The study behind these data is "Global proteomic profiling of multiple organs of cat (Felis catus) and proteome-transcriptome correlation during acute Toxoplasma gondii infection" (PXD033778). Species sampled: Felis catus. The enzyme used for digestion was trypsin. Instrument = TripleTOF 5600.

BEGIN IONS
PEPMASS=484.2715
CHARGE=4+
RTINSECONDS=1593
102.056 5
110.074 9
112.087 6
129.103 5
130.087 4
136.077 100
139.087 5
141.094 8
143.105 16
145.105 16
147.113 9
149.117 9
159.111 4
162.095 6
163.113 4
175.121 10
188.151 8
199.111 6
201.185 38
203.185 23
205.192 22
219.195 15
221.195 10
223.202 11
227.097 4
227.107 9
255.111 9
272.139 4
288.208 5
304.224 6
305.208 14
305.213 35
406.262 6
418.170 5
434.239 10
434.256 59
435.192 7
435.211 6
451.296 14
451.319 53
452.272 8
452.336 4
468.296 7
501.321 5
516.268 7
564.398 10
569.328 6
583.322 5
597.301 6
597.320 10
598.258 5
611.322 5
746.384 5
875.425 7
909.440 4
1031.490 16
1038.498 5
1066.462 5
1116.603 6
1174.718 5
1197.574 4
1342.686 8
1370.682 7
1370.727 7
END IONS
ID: [iTRAQ8plex]-EYYDRLPELK[iTRAQ8plex] (prob. 0.99)
Mods: an iTRAQ 8-plex tag on the N-terminus and an iTRAQ 8-plex tag on K10; Monoisotopic mass: 1933.0770 Da; Explained intensity: 44%; Cleavages seen: 7 of 9; Protein: Alpha-1,4 glucan phosphorylase (PYGL, A0ABI7VWS2); Measured neutral mass: 1933.057 Da
Interpreted peaks:
mz,ion
102.056,imm. E
112.087,imm. R-NH3
136.077,imm. Y
305.213,whole tag
406.262,a1
434.256,b1
451.319,y1
516.268,b5++
564.398,y2
569.328,a2
597.320,b2
875.425,b4
1031.490,b5
1174.718,y7
1370.682,b8